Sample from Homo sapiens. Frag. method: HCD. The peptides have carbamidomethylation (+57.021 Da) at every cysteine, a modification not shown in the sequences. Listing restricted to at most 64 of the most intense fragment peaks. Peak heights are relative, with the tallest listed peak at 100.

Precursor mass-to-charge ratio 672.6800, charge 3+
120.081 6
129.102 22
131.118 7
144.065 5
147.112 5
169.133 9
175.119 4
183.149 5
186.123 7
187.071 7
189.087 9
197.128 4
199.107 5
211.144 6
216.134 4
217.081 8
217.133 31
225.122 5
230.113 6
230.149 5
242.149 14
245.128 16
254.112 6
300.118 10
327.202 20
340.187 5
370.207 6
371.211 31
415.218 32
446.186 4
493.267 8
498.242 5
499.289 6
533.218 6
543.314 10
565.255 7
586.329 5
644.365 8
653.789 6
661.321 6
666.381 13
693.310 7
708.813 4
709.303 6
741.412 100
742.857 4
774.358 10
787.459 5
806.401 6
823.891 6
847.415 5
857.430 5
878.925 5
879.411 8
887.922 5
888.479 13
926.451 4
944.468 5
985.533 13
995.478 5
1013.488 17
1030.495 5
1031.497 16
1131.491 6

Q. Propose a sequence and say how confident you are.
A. {"DTTQSKPVSSPFPTKPLEG": 0.99}

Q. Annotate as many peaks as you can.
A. y4 = 415.218, y5 = 543.314, y6 = 644.365, y7 = 741.412, y7 2+ = 371.211, y8 = 888.479, y9 = 985.533, y9 2+ = 493.267, b2 = 217.081, b4 = 446.186, b5 = 533.218, b6 = 661.321, b8 = 857.430, b9 = 944.468, b10 = 1031.497, y2-H2O = 187.071, b3-H2O = 300.118, b9-H2O = 926.451, b10-H2O = 1013.488, a2 = 189.087, int PV-CO = 169.133, int PL-CO = 183.149, int PV = 197.128, int PT = 199.107, int PL = 211.144, int SK = 216.134, int PF-CO = 217.133, int TQ = 230.113, int TK = 230.149, int PF = 245.128, int PTK = 327.202, int PLE = 340.187, int PTKPLE = 666.381, Imm-F = 120.081
Another precursor seems to contribute: LQQVLQM(ox)ESHIQSTSDR/3 at m/z 672.66, with y1 = 175.119, b2 = 242.149, b3 = 370.207, y5 = 565.255, y6 = 693.310, y7 = 806.401, y9 = 1030.495